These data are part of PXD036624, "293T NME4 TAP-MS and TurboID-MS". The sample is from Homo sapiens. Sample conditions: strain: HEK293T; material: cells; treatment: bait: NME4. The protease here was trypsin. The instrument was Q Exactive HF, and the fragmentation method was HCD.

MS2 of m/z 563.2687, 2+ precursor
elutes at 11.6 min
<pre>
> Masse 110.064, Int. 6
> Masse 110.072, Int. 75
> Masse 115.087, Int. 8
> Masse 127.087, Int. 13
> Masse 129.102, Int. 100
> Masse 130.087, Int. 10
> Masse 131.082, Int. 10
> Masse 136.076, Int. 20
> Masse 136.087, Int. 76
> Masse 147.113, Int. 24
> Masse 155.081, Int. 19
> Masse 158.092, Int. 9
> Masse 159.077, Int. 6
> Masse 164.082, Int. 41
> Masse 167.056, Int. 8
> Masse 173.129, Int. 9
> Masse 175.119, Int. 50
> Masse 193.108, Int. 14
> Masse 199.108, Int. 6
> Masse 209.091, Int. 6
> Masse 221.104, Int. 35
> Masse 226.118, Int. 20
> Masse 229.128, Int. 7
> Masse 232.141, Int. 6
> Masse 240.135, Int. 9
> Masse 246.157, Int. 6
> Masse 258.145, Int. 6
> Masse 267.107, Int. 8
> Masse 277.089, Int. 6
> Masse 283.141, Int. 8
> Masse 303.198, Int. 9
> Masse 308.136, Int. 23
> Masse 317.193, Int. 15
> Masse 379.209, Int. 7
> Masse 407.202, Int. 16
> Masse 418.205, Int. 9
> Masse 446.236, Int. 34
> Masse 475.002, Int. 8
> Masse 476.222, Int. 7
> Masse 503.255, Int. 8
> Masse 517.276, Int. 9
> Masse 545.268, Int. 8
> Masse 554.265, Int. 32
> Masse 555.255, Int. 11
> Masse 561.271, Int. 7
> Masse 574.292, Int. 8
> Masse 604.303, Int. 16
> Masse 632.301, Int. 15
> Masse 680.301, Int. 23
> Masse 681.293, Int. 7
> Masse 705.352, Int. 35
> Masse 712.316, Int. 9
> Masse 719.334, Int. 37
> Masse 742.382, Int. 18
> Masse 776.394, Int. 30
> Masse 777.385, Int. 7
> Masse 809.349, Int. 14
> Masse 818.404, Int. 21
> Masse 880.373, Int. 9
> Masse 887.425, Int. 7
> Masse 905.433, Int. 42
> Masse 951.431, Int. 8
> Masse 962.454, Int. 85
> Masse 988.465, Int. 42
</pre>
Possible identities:
1) [Delta:H(2)C(2)]-HGSVSADEAAR: moderate
Measured neutral mass: 1124.523 Da
Peaks accounted for: 110.07 [imm(H)]; 131.08 [SA-CO internal]; 136.09 [a1+]; 158.09 [y1-NH3+]; 159.08 [SA internal]; 164.08 [b1+]; 175.12 [y1+]; 193.11 [a2+]; 221.10 [b2+]; 229.13 [y2-NH3+]; 240.14 [VSA-H2O internal]; 246.16 [y2+]; 258.15 [VSA internal]; 283.14 [b6++]; 308.14 [b3+]; 317.19 [y3+]; 379.21 [a4+]; 407.20 [b4+]; 446.24 [y4+]; 476.22 [b5-H2O+]; 554.27 [precursor-H2O++]; 632.30 [y6+]; 680.30 [b7+]; 719.33 [y7+]; 809.35 [b8+]; 818.40 [y8+]; 880.37 [b9+]; 887.43 [y9-H2O+]; 905.43 [y9+]; 962.45 [y10+]